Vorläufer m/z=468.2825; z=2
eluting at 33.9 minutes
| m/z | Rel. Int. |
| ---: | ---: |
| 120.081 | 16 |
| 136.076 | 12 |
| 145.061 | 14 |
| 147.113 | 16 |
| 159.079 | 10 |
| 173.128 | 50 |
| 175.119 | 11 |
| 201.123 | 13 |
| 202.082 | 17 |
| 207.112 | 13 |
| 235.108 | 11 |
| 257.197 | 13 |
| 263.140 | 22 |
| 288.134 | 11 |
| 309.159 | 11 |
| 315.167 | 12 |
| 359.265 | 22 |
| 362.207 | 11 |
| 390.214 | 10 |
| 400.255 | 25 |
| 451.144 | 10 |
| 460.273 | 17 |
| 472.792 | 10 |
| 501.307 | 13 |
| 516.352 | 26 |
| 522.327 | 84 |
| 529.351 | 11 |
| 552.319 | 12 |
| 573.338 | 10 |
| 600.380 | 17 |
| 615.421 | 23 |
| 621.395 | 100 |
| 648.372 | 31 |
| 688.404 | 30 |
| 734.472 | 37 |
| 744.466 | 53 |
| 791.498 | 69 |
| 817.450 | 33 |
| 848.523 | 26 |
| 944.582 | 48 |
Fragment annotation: 136.08: Y immonium, 145.06: b2, 147.11: y1, 202.08: b3, 263.14: internal VY, 315.17: b4, 359.27: y3, 362.21: internal VYV, 522.33: y4, 621.40: y5, 734.47: y6, 791.50: y7, 848.52: y8
Peptide call: SGGLVYVLK
How sure: near certain
Modified residues: none | Molecular formula: C44H74N10O12 | Bond coverage: 7 of 8 | Protein: Uncharacterized protein (CHLRE_02g142206v5, A0A2K3E4D4) | Position in protein: 263-271 | Taxon: Chlamydomonas reinhardtii | Order not shown by the fragments: V7-L8

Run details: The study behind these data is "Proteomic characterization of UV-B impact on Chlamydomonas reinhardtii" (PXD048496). Organism of origin: Chlamydomonas reinhardtii. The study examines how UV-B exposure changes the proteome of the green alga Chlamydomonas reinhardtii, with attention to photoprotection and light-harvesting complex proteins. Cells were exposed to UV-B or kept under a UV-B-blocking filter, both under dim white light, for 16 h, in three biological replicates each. Conditions of this sample: material: cells, membrane-enriched pellet; treatment: control (UV-B blocked); time: 16 h; medium: High Salt Medium. The proteins had been digested by trypsin. Acquisition was done on Q Exactive HF.